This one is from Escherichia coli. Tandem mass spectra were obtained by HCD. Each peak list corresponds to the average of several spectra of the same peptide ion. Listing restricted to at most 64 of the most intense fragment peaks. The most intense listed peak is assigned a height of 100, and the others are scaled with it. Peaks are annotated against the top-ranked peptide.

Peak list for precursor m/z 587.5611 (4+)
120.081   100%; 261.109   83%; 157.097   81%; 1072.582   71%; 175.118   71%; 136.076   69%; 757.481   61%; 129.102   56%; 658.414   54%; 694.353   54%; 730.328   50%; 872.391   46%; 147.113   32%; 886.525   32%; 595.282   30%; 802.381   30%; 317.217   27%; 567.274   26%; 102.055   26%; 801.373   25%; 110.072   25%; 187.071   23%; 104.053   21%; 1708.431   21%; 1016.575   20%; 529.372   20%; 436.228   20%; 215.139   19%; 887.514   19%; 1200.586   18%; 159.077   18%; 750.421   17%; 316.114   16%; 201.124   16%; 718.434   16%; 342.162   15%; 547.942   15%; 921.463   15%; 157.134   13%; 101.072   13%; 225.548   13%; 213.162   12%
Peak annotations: 175.118 is y1; 436.228 is y3; 567.274 is y4; 730.328 is y5; 801.373 is y6; 872.391 is y7; 1200.586 is y11; 595.282 is b6; 694.353 is b7; 921.463 is b10; 1016.575 is b11-H2O; 129.102 is int GV-CO; 157.097 is int GV; 159.077 is int TG; 187.071 is int AD; 201.124 is int IS; 213.162 is int VL; 104.053 is imm M; 110.072 is imm H; 120.081 is imm F; 136.076 is imm Y
Proposed sequence: HLADTGVLGGIISGAIAAYMFNR
Conf.: 0.90
Lower-ranked matches: none
Chemical formula: C105H167N29O30S; Bonds covered: 10 of 22; Species: Escherichia coli; Residues the ladder does not order: H1-G6, L8-G10, S13-I16, F21-N22